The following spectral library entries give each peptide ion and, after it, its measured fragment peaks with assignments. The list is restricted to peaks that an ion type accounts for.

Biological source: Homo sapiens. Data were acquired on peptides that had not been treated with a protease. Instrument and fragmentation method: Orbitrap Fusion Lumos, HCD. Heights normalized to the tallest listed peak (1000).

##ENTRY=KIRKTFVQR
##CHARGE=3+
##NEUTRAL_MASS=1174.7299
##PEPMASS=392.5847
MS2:
112.087 | 43 "immonium R-NH3"
120.081 | 93 "immonium F"
175.119 | 280 "y1"
286.151 | 74 "y2-NH3"
303.177 | 232 "y2"
379.240 | 48 "b6-NH3++"
386.909 | 401 "parent-NH3+++"
398.287 | 78 "b3"
402.246 | 333 "y3"
459.271 | 59 "y7-NH3++"
467.783 | 166 "y7++"
509.355 | 77 "b4-NH3"
515.320 | 45 "y8-H2O++"
515.812 | 112 "y8-NH3++"
524.325 | 1000 "y8++"
526.384 | 55 "b4"
549.315 | 286 "y4"
650.363 | 109 "y5"
778.457 | 109 "y6"
Reliability: 99%

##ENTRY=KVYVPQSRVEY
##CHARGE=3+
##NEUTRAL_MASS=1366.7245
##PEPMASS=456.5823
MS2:
136.076 | 562 "immonium Y"
182.081 | 404 "y1"
391.234 | 256 "b3"
431.209 | 267 "y7-NH3++"
439.722 | 204 "y7++"
462.308 | 286 "a4"
490.303 | 705 "b4"
653.326 | 1000 "y5"
697.365 | 271 "PQSRVE internal"
764.358 | 458 "y6-NH3"
781.384 | 416 "y6"
878.438 | 257 "y7"
959.496 | 212 "y8-H2O"
Reliability: 99%

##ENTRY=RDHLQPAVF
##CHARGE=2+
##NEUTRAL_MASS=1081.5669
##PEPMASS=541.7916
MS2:
110.071 | 112 "immonium H"
120.081 | 236 "immonium F"
141.102 | 93 "PA-CO internal"
166.086 | 140 "y1"
169.097 | 220 "PA internal"
226.119 | 75 "QP internal"
265.155 | 132 "y2"
268.165 | 146 "PAV internal"
325.672 | 497 "b5++"
374.198 | 304 "b6++"
409.717 | 614 "b7++"
433.244 | 113 "y4"
522.278 | 100 "b4"
622.345 | 99 "a5"
650.337 | 1000 "b5"
790.435 | 114 "a7"
818.429 | 215 "b7"
889.497 | 78 "a8"
917.495 | 97 "b8"
Reliability: 99%